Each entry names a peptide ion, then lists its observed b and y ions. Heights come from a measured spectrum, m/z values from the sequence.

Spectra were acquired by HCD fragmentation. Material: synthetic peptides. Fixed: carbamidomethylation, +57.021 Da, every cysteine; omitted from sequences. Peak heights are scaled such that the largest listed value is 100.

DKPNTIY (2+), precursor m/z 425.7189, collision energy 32
182.081	100	y1
244.129	10	b2
278.640	4	b5^2
455.225	15	b4
556.273	54	b5
669.357	7	b6

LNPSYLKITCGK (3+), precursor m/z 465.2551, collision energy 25
228.134	15	b2
465.213	5	y4
465.276	6	b8^2
491.773	3	y8^2
535.289	6	y9^2
578.297	5	y5
583.816	100	y10^2
640.837	13	y11^2
706.392	3	y6
819.476	2	y7
982.539	2	y8
1069.571	2	y9

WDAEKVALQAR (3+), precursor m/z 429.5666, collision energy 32
175.119	14	y1
244.153	1	y4^2
246.156	10	y2
302.114	3	b2
373.151	2	b3
374.215	31	y3
393.253	11	y7^2
457.243	1	b8^2
457.775	2	y8^2
487.299	40	y4
493.293	6	y9^2
502.193	2	b4
550.807	15	y10^2
558.336	100	y5
657.404	59	y6
785.499	15	y7
914.542	4	y8

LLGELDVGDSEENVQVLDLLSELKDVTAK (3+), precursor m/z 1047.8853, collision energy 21
147.113	2	y1
227.175	19	b2
284.197	6	b3
319.198	4	y3
413.239	31	b4
418.266	4	y4
526.324	19	b5
533.293	4	y5
641.350	26	b6
661.388	4	y6
722.917	4	y13^2
740.419	52	b7
772.451	2	y14^2
774.472	2	y7
797.440	7	b8
836.480	4	y15^2
903.515	4	y8
912.467	9	b9
943.036	6	y17^2
990.547	6	y9
999.499	4	b10
1007.557	7	y18^2
1072.078	7	y19^2
1103.631	4	y10
1115.594	19	y20^2
1128.542	4	b11
1173.108	17	y21^2
1201.619	100	y22^2
1251.153	26	y23^2
1308.666	31	y24^2
1331.742	2	y12
1365.208	17	y25^2
1444.826	2	y13
1458.240	7	y27^2
1462.753	2	b27^2

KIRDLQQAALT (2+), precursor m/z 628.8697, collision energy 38
120.066	28	y1
233.150	47	y2
313.703	7	b5^2
377.732	44	b6^2
398.287	14	b3
441.761	67	b7^2
477.280	100	b8^2
512.799	40	b9^2
513.314	27	b4
626.398	16	b5
754.457	72	b6
882.516	33	b7
953.553	45	b8
1024.590	83	b9

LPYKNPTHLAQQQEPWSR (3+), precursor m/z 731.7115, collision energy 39
175.119	76	y1
211.144	27	b2
262.151	16	y2
545.283	100	y4
674.326	15	y5
760.404	8	b13^2
789.395	12	y13^2
802.384	21	y6
910.464	9	y15^2
930.443	12	y7
1058.501	30	y8
1129.538	56	y9
1242.623	25	y10
1379.682	10	y11

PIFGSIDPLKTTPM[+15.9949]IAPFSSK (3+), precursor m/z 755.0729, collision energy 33
147.113	7	y1
211.144	98	b2
234.145	14	y2
321.177	24	y3
358.213	14	b3
415.234	8	b4
468.245	5	y4
497.257	28	y9^2
502.266	9	b5
547.781	2	y10^2
565.298	100	y5
585.332	3	b11^2
615.350	3	b6
635.856	1	b12^2
636.335	32	y6
662.352	10	y12^2
718.895	3	y13^2
730.377	31	b7
749.419	13	y7
757.900	1	b14^2
767.421	34	y14^2
824.934	9	y15^2
827.430	2	b8
849.960	1	b16^2
881.476	3	y16^2
896.455	4	y8
924.992	6	y17^2
940.514	5	b9
953.503	16	y18^2
993.507	39	y9
1027.037	38	y19^2
1068.609	2	b10
1083.579	5	y20^2
1094.555	11	y10
1169.656	2	b11
1195.603	17	y11
1270.704	3	b12
1323.698	7	y12
1436.782	1	y13
1533.834	5	y14

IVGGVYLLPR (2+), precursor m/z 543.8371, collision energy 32
213.160	12	b2
270.181	1	b3
272.172	5	y2
327.203	4	b4
385.256	4	y3
498.340	6	y4
661.403	21	y5
760.472	3	y6
817.493	6	y7
874.515	100	y8
973.583	13	y9

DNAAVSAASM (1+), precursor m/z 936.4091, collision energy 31
150.058	2	y1
230.077	16	b2
237.090	11	y2
301.114	82	b3
308.127	4	y3
372.151	100	b4
466.197	4	y5
471.220	24	b5
558.252	9	b6
629.289	6	b7
700.326	6	b8